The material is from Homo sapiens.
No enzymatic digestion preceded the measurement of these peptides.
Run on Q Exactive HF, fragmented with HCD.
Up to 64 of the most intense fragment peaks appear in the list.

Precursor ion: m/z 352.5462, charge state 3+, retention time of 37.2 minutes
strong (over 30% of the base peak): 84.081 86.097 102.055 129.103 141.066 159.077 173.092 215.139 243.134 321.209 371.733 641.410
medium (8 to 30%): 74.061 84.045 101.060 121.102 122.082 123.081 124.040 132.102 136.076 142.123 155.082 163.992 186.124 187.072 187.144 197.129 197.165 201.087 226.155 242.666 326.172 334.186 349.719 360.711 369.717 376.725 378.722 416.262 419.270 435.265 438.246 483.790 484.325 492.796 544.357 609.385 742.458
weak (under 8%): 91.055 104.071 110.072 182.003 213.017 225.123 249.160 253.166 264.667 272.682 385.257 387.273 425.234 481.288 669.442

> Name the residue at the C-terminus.
Residue: leucine or isoleucine (L/I).

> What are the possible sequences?
AEITPKGRAL (prob. 99%)

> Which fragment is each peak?
74.061 T immonium, 84.045 E-H2O immonium, 84.081 K-NH3 immonium, 86.097 L/I immonium, 102.055 E immonium, 132.102 y1, 173.092 a2, 201.087 b2, 272.682 y5++, 321.209 y6++, 371.733 y7++, 416.262 y4, 419.270 y8-H2O++, 483.790 y9-H2O++, 492.796 y9++, 544.357 y5, 641.410 y6, 742.458 y7

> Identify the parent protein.
Transcription and mRNA export factor ENY2 (ENY2, Q9NPA8), residues 69 to 78.

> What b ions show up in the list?
b2.

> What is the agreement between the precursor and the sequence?
theoretical_mz=352.5451; error=+3.1 ppm.